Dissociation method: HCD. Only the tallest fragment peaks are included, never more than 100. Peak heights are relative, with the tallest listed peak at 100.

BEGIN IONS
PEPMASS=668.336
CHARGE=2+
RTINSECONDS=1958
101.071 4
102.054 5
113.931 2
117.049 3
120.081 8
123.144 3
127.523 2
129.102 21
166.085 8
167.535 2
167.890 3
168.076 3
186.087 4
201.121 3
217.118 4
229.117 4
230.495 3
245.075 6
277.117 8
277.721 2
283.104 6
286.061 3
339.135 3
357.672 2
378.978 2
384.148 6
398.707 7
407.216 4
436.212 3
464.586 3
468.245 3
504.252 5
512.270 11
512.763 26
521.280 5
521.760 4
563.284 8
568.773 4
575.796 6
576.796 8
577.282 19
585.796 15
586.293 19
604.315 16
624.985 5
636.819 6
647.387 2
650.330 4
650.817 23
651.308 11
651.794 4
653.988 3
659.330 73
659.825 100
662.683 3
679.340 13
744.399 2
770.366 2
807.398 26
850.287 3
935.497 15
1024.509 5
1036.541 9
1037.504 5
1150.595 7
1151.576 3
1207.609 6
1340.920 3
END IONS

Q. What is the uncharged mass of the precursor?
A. Neutral mass = 2 × (m/z − 1.00728) = 1334.657 Da.

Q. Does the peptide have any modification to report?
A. No, none to report.

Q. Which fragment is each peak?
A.
mz,ion
166.09,y1 +F
679.34,y5
807.40,y6 +Q
935.50,y7 +K
468.25,y7^2+
1036.54,y8 +T
1150.60,y9 +N
575.80,y9^2+
1207.61,y10 +G
604.32,y10^2+
186.09,b2 +QG
407.22,b7^2+
521.28,b9^2+ +ID
585.80,b10^2+ +E
277.12,y2-H2O
168.08,b2-H2O
283.10,b3-NH3
384.15,b4-NH3
398.71,b7-NH3^2+
1024.51,b9-NH3
512.27,b9-H2O^2+
512.76,b9-NH3^2+
576.80,b10-H2O^2+
577.28,b10-NH3^2+
101.07,a1
659.33,prec-H2O^2+
659.83,prec-NH3^2+
229.12,ID internal
245.08,DE internal
102.05,imm E
120.08,imm F
586.29,b10^2+ isotope

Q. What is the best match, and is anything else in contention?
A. QGNTKQRIDEF
Probability: 99%

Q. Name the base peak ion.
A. m/z 659.825 represents prec-NH3^2+, namely the whole peptide after loss of ammonia.

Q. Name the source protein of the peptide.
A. Moesin (MSN, P26038), residues 564 to 574 (other genes whose proteins hold it: 2).